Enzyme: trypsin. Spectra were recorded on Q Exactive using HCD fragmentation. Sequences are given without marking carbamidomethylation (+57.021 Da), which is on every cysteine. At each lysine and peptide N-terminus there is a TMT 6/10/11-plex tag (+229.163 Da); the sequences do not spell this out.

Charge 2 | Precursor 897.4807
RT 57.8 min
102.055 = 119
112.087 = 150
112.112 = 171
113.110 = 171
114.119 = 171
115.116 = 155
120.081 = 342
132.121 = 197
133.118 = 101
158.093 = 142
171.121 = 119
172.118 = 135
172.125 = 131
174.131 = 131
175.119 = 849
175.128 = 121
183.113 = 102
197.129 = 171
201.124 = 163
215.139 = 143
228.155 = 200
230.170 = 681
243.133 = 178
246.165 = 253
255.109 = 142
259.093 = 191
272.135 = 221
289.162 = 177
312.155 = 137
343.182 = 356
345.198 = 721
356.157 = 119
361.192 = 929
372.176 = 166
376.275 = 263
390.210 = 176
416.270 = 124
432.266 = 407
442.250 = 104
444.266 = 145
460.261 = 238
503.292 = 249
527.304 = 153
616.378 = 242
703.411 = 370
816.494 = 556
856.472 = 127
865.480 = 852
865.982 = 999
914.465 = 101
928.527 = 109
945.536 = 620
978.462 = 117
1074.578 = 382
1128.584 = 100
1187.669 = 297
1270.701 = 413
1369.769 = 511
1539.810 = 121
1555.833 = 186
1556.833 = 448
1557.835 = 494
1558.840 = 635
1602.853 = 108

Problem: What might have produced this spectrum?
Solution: DVM[Dioxidation]LEELSLLTNR
Assignment confidence: 90%
Lower-ranked matches: none in contention

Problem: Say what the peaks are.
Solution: 175.119 (y1+), 345.198 (b1+), 230.170 (cleaved tag), 945.536 (y8+), 816.494 (y7+), 1074.578 (y9+), 703.411 (y6+), 1187.669 (y10+), 503.292 (y4+), 616.378 (y5+), 272.135 (y2-NH3+), 289.162 (y2+), 390.210 (y3+), 372.176 (internal-LEE), 112.087 (imm. R-NH3), 444.266 (b2+), 158.093 (y1-NH3+), 416.270 (a2+), 102.055 (imm. E), 978.462 (b6+)

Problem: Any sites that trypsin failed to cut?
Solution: No site was missed.